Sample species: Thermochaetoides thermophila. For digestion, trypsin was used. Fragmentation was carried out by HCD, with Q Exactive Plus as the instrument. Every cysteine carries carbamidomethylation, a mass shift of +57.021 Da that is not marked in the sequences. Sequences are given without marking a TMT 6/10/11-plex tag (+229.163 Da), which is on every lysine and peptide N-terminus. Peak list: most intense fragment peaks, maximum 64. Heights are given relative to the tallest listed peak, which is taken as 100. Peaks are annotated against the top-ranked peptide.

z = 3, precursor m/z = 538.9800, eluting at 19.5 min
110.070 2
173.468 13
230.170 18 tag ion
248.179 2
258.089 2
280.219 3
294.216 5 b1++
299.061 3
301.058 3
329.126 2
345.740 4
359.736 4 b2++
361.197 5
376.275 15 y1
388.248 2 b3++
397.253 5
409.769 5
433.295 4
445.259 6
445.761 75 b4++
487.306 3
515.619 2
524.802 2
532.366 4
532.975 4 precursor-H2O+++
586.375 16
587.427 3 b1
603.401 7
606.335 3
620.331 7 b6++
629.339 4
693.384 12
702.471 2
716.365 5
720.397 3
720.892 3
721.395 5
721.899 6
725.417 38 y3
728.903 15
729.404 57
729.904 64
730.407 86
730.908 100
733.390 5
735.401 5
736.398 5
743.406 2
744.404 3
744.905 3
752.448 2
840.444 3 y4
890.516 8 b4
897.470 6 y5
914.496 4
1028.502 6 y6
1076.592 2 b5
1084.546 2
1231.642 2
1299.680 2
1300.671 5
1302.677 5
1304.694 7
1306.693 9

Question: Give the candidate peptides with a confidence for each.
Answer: KMGDWYK
Certainty: confident, 99%

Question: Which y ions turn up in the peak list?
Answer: y1, y3, y4, y5 and y6.

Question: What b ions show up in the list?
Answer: b1, b2, b3, b4, b5 and b6.

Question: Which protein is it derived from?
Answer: NADH dehydrogenase [ubiquinone] flavoprotein 1, mitochondrial (CTHT_0040970, G0SA46, Chaetomium thermophilum), residues 81 to 87.